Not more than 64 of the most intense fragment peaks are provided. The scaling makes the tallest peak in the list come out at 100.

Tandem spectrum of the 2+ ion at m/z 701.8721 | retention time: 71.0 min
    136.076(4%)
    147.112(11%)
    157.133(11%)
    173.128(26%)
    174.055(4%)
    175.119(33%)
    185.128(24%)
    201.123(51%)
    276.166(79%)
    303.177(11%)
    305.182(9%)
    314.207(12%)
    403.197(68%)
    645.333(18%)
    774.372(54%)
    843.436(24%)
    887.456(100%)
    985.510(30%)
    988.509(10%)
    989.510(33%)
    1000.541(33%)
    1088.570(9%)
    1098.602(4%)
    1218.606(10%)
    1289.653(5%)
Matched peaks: 175.12 [y1 +R], 303.18 [y3 +GA], 645.33 [y6 +NVE], 774.37 [y7 +E], 887.46 [y8 +L], 1000.54 [y9 +I], 1218.61 [y10 +W(+31.99)], 1289.65 [y11 +A], 185.13 [b2 +IA], 403.20 [b3 +W(+31.99)], 157.13 [a2]
Ranked matches:
  IAW(+31.99)ILENVEGAR | 90%
Elemental formula: C62H99N17O20 | Monoisotopic mass: 1401.7252 Da | Precursor mass error: +3.1 ppm | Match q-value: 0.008 | Stretches of unproven order: N7-E9, G10-A11

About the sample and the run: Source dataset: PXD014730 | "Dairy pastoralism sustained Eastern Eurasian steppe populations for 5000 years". Ancient dental calculus from individuals at archaeological sites in the Eastern Eurasian steppe was analysed by shotgun proteomics to detect dietary milk proteins. The aim was to date the onset of ruminant and horse dairying across about 5000 years. The sample: organism: Homo sapiens (ancient); material: dental calculus; extract: demineralized, SP3 protein extraction. Protease used: trypsin. Instrument = Q Exactive.